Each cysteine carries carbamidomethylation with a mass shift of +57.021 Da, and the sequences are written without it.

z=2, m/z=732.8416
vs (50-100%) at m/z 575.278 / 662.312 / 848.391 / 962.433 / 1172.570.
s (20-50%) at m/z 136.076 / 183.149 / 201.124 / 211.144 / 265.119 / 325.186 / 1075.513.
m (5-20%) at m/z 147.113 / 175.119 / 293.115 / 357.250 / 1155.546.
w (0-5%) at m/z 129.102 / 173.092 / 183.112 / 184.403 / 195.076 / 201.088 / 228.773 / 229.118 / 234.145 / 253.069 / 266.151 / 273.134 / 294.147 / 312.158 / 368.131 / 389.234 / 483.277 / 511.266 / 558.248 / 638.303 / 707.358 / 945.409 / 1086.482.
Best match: YEPLNWSPTSDR [99%]
Mods: none
Formula: C65H93N17O22
Bond coverage: 7 of 11
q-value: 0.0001
Organism: Trichoplusia ni
Peaks accounted for: Imm-Y = 136.076, y1 = 175.119, PL-CO internal = 183.149, PL internal = 211.144, a2 = 265.119, b2 = 293.115, PLN internal = 325.186, PLNW internal = 511.266, y5-NH3 = 558.248, y5 = 575.278, y6 = 662.312, y7 = 848.391, y8-NH3 = 945.409, y8 = 962.433, y9 = 1075.513, y10-NH3 = 1155.546, y10 = 1172.570

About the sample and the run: Species in the dataset: Spodoptera frugiperda and Trichoplusia ni. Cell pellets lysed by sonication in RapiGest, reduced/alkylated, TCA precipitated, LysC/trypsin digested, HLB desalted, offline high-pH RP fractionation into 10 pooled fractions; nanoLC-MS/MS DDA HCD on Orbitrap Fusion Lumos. Conditions of this sample: strain: High Five; material: cells; extract: tryptic peptides, high pH reversed-phase prefractionated; method: MaxQuant Andromeda peak list, HCD FTMS. The proteins had been digested by trypsin. These are deconvoluted peaks, so an ion of higher charge, the precursor included, can appear at its 1+ m/z.